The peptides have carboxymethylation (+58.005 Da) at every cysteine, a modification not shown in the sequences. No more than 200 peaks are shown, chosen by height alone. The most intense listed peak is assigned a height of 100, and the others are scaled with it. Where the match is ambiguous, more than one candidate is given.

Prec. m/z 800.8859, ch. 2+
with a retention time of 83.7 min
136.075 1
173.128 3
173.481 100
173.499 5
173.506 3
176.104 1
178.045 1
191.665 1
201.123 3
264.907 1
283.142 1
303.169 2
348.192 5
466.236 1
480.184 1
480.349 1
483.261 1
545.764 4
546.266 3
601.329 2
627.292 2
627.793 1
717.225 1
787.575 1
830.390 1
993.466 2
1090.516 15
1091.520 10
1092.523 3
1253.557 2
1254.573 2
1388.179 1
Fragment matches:
Imm-Y	136.08
a2	173.13
b2	201.12
b3	348.19
y9++	545.76
y9++ 13C	546.27
y5	601.33
y10++	627.29
y10++ 13C	627.79
y7	830.39
y8	993.47
y9	1090.52
y9 13C	1091.52
y9 13C2	1092.52
Best match: SLFYPYNDSPELR [99%]
Mods: none
Observed mass: 1599.757 Da

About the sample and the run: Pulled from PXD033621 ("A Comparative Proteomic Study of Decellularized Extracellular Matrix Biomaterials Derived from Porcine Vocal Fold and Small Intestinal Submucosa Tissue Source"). This one is from Sus scrofa. Experimental condition: material: vocal fold; treatment: native (not decellularized). Digestion protease: trypsin. Acquisition was done on Orbitrap Fusion.